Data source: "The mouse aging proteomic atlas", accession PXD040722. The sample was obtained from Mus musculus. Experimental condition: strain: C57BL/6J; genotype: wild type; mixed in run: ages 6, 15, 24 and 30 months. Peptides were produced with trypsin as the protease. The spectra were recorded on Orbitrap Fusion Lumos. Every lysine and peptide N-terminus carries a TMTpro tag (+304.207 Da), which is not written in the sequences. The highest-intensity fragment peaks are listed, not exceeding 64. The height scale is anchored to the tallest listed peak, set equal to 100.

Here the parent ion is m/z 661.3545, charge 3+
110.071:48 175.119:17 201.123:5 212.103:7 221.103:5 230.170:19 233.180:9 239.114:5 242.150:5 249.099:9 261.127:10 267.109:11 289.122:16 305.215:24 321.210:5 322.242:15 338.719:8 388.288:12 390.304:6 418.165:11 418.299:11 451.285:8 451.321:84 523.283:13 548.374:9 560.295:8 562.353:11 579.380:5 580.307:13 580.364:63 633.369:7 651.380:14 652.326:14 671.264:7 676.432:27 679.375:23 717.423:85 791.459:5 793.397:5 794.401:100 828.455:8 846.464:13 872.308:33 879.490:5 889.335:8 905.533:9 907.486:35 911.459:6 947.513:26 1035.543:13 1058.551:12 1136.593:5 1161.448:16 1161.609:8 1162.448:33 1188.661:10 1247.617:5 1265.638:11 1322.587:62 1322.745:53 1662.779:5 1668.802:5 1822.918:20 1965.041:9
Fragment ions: y1 +K (451.321), y2 +E (580.364), y3 +H (717.423), y4 +E (846.464), y5 +T (947.513), y7 +LQ (1188.661), b1 +W[Dioxidation] (523.283), b2 +G (580.307), b3 +V (679.375), b4 +D (794.401), b5 +L (907.486), b6 +Q (1035.543), b7 +T (1136.593), b8 +E (1265.638), y2-H2O (562.353), y4-H2O (828.455), y6-NH3 (1058.551), b8-H2O (1247.617), a3 (651.380), a5 (879.490), internal-EH-CO (239.114), internal-LQ (242.150), internal-EH-H2O (249.099), internal-EH (267.109), immonium H (110.071), whole tag (305.215)
Proposed peptides:
1) W[Dioxidation]GVDLQTEHEK: 0.90
Mods: dioxidation on W1
Mass error: +0.7 ppm
Cleavages seen: 10 of 10
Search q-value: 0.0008
Protein: Asparaginyl-tRNA synthetase (Nars2, Q8BGV0)
Location: 343-353
Organism: Mus musculus
Neutral mass: 1981.042 Da
Residues whose order the peaks leave open: none